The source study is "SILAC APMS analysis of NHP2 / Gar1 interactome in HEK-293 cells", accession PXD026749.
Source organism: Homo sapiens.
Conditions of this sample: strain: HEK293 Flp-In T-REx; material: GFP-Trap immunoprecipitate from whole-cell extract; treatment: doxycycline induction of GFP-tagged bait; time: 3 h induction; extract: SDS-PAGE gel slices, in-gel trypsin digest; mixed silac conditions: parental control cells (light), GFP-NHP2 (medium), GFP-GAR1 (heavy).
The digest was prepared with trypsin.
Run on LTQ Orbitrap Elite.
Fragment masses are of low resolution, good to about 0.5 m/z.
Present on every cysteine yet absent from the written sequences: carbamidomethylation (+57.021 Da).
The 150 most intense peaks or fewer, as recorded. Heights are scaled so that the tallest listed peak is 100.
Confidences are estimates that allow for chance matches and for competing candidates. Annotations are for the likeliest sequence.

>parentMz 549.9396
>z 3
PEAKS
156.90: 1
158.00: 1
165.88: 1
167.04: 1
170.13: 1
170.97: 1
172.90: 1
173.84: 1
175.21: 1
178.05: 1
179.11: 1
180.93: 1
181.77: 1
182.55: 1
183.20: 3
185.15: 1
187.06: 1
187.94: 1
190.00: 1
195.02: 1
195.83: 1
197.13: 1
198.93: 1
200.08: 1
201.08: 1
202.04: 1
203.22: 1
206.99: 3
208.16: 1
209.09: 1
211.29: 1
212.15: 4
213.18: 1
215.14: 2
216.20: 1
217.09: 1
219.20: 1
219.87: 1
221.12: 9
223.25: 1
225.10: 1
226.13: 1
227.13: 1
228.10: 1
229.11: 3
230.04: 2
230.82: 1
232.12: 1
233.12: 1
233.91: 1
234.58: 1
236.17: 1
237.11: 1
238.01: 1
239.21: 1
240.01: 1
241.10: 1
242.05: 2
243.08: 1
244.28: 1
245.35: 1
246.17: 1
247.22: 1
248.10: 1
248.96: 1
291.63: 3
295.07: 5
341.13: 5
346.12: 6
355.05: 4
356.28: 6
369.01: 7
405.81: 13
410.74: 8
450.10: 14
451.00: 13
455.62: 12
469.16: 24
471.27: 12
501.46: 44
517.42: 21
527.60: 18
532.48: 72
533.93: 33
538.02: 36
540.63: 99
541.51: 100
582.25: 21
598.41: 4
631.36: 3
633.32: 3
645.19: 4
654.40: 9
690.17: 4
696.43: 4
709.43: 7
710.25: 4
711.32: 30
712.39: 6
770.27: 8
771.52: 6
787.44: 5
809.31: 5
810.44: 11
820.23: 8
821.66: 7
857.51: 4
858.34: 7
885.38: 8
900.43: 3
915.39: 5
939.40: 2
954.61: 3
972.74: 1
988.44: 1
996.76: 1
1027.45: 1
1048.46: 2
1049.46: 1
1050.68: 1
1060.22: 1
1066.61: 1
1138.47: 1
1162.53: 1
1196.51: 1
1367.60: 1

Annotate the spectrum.
- y_2 +GK(+8), 212.15
- y_3 +E, 341.13
- y_4 +Q, 469.16
- y_5 +L, 582.25
- y_6 +E, 711.32
- y_6^2, 356.28
- y_7 +V, 810.44
- y_7^2, 405.81
- y_8 +E, 939.40
- b_6, 709.43
- b_6^2, 355.05
- b_9^2 +EVE, 533.93
- b_11^2 +LQ, 654.40
- b_7-H2O, 820.23
- b_7-H2O^2, 410.74
- b_9-H2O, 1048.46
- b_6 iso1, 710.25
- y_6 iso1, 712.39
- b_9-H2O iso1, 1049.46

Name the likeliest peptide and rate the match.
EK(+8)EDAQEVELQEGK(+8) (0.99)

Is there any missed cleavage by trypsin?
No missed sites.